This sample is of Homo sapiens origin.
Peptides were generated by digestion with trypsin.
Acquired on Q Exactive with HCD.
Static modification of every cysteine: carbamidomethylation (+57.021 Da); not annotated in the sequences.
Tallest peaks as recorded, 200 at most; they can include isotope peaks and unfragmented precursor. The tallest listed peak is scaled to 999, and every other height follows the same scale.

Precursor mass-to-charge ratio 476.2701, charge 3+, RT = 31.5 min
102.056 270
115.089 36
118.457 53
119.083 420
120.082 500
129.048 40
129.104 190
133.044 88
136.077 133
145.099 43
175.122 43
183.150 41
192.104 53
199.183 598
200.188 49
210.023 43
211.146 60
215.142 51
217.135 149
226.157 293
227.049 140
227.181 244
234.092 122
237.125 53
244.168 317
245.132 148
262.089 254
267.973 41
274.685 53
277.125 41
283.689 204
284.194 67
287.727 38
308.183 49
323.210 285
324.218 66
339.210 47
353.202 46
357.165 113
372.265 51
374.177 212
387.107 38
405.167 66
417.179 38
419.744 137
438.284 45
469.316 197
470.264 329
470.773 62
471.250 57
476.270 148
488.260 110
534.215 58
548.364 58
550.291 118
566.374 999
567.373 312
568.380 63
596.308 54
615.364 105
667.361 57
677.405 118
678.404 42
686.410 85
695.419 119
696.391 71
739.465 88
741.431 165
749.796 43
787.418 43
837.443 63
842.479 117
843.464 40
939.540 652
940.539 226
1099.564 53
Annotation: 244.168 [y2+ +PK] | 372.265 [y3+ +K] | 469.316 [y4+ +P] | 566.374 [y5+ +P] | 283.689 [y5++] | 695.419 [y6+ +E] | 842.479 [y7+ +F] | 939.540 [y8+ +P] | 470.264 [y8++] | 1099.564 [y9+ +C] | 550.291 [y9++] | 227.181 [b2+ +IL] | 488.260 [b4+ +TC] | 129.104 [y1-H2O+] | 226.157 [y2-H2O+] | 677.405 [y6-H2O+] | 339.210 [y6-H2O++] | 199.183 [a2+] | 476.270 [precursor+++] | 215.142 [internal LT] | 217.135 [internal PF-CO] | 234.092 [internal TC-CO] | 245.132 [internal PF] | 262.089 [internal TC] | 323.210 [internal PPK] | 374.177 [internal PFE] | 102.056 [imm(E)] | 120.082 [imm(F)] | 133.044 [imm(C(cam))] | 200.188 [a2+ iso1] | 284.194 [y5++ iso1] | 567.373 [y5+ iso1] | 568.380 [y5+ iso2] | 678.404 [y6-H2O+ iso1] | 940.539 [y8+ iso1]
Proposed sequence: ILTCPFEPPKPK (confidence 0.99)
Chemical formula: C67H107N15O17S | Calculated mass: 1425.7690 Da | Precursor mass error: +13.6 ppm | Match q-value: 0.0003 | Protein: T-complex protein 1 subunit epsilon (CCT5, P48643) | Protein positions: 250-261 | Species: Homo sapiens | Specificity: one end was not made by the enzyme | Residues whose order the peaks leave open: P11-K12